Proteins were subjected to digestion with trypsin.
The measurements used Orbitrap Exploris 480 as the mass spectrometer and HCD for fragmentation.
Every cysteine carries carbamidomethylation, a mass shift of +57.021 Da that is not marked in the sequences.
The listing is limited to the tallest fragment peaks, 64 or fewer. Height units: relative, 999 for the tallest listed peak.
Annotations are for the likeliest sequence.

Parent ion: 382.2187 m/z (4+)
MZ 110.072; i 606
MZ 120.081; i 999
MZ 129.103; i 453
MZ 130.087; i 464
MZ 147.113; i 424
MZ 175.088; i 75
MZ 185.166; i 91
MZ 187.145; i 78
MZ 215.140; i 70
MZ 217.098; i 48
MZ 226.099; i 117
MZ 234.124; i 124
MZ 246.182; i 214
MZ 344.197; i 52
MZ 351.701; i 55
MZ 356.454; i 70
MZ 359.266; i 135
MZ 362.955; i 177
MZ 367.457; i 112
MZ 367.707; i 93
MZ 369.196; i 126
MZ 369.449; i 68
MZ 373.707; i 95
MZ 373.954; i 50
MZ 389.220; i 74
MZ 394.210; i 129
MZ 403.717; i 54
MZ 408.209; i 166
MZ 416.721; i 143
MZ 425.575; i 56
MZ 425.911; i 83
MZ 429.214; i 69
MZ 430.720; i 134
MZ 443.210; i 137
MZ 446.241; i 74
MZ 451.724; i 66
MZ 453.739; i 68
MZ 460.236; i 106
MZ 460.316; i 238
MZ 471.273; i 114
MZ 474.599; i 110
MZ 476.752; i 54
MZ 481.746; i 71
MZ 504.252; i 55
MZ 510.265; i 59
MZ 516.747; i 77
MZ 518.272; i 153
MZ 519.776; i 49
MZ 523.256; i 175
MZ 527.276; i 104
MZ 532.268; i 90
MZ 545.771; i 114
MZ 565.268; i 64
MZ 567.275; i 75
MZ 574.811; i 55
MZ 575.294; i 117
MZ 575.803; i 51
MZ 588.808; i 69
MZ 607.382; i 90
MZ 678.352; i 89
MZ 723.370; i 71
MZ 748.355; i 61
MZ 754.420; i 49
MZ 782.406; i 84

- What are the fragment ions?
    110.07 H immonium
  120.08 F immonium
  129.10 y1-H2O
  130.09 y1-NH3
  147.11 y1
  187.15 internal TL-CO
  215.14 internal TL
  234.12 a2
  246.18 y2
  359.27 y3
  408.21 internal NRH
  451.72 b7-NH3++
  460.24 b7++
  460.32 y4
  471.27 y11+++
  532.27 b4
  575.29 b9-H2O++
  607.38 y5
  782.41 b6

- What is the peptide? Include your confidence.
  NFNRHLHFTLVK
How sure: almost certain, 99%
Competing matches: none close